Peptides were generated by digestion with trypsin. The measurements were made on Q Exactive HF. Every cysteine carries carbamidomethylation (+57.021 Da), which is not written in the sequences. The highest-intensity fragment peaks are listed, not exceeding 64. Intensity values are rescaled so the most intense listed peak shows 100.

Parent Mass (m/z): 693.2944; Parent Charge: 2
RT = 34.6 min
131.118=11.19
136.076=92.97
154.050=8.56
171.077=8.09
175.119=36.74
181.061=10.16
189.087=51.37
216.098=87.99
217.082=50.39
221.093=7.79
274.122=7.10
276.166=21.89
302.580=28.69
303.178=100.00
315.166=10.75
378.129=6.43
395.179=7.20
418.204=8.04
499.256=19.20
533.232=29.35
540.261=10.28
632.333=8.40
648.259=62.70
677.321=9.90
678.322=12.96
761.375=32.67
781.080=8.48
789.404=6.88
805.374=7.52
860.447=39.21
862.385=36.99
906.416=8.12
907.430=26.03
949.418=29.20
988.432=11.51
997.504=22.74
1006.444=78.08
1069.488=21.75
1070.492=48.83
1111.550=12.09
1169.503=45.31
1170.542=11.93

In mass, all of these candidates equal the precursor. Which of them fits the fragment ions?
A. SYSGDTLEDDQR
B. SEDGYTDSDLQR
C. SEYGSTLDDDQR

C, which is SEYGSTLDDDQR.

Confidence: 0.99
Peak labels: 175.119 -> y1+, 303.178 -> y2+, 418.204 -> y3+, 533.232 -> y4+, 648.259 -> y5+, 862.385 -> y7+, 949.418 -> y8+, 1006.444 -> y9+, 1169.503 -> y10+, 217.082 -> b2+, 988.432 -> y9-H2O+, 189.087 -> a2+, 221.093 -> int YG, 136.076 -> imm(Y)